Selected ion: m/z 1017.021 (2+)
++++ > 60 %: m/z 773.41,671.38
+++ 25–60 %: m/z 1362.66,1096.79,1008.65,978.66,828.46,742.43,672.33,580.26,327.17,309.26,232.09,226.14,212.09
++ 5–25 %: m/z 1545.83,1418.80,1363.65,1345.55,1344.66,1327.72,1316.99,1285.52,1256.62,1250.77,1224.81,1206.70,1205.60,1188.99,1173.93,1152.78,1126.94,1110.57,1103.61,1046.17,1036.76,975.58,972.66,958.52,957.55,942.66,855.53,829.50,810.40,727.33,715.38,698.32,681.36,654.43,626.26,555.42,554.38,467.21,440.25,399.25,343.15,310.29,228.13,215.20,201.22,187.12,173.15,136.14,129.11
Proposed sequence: FTPNPSAIFQTSAPQTLNV
Estimated confidence: 90%
Molecular formula: C92H141N23O29; Monoisotopic mass: 2032.0266 Da; Share of listed intensity explained: 38%; Bond coverage: 7 of 18; From protein: MAP6 domain-containing protein 1 (Map6d1, Q14BB9); Protein positions: 173-191; Taxon: Mus musculus; Measured neutral mass: 2032.027 Da
Labelled peaks:
| m/z | ion |
|---|---|
| 232.09 | y2 |
| 671.38 | y6 |
| 742.43 | y7 |
| 1205.60 | y11 |
| 715.38 | b7 |
| 828.46 | b8 |
| 975.58 | b9 |
| 1103.61 | b10 |
| 1362.66 | b13 |
| 327.17 | y3-H2O |
| 654.43 | y6-NH3 |
| 626.26 | b6-H2O |
| 698.32 | b7-NH3 |
| 810.40 | b8-H2O |
| 957.55 | b9-H2O |
| 1344.66 | b13-H2O |
| 672.33 | y6 isotope |
| 1206.70 | y11 isotope |
| 1345.55 | b13-H2O isotope |
| 1363.65 | b13 isotope |

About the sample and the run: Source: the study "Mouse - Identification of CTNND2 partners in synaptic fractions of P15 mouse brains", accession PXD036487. Species: Mus musculus. Experimental condition: strain: Swiss; material: brain synaptic membrane fraction; time: postnatal day 15. Enzyme used for proteolysis: trypsin. Mass spectrometer: Orbitrap Fusion. Fragmentation method: HCD. The fragment scans are low resolution (about ±0.5 m/z).